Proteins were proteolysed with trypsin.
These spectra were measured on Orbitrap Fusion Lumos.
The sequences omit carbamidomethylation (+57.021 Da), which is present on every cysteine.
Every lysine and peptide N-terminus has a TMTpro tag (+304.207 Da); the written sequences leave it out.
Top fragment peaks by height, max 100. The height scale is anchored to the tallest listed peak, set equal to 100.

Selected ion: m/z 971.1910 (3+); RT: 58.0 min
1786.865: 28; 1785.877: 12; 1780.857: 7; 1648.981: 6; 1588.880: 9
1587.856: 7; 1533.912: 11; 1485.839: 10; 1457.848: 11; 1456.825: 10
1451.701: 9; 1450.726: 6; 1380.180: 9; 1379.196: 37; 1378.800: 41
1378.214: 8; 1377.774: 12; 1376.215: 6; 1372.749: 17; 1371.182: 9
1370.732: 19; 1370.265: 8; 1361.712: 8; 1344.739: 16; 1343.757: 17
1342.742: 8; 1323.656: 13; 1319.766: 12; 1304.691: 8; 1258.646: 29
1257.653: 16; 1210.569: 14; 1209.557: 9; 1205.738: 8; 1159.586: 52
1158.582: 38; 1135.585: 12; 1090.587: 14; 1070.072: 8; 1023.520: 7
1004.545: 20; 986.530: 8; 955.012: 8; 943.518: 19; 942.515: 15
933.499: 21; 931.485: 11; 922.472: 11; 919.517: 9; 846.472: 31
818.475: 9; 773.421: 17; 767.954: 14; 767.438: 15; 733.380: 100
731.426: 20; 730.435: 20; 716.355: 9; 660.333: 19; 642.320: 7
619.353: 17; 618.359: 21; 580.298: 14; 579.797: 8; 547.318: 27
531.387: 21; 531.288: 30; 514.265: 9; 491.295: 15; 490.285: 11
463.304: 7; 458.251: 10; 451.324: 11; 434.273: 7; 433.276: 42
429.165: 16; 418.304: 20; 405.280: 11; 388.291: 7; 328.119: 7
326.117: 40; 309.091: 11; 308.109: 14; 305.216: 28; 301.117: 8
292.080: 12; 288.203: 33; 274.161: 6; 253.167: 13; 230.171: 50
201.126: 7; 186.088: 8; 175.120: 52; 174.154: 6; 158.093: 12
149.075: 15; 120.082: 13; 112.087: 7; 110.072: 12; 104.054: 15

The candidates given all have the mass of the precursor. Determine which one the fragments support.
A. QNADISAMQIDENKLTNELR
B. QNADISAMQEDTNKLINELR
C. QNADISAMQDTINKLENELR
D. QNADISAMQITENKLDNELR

C. Matched b and y ions stand at 11 for A, 11 for B, 18 for C and 11 for D.

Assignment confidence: 0.99
Ions assigned: 175.120 y1 | 288.203 y2 | 531.288 y4 | 660.333 y5 | 773.421 y6 | 1205.738 y7 | 1319.766 y8 | 1533.912 y10 | 767.438 y10 2+ | 433.276 b1 | 547.318 b2 | 618.359 b3 | 733.380 b4 | 846.472 b5 | 933.499 b6 | 1004.545 b7 | 1135.585 b8 | 1070.072 b14 2+ | 158.093 y1-NH3 | 514.265 y4-NH3 | 642.320 y5-H2O | 716.355 b4-NH3 | 986.530 b7-H2O | 405.280 a1 | 818.475 a5 | 301.117 internal-NAD | 104.054 imm. M | 112.087 imm. R-NH3 | 305.216 whole tag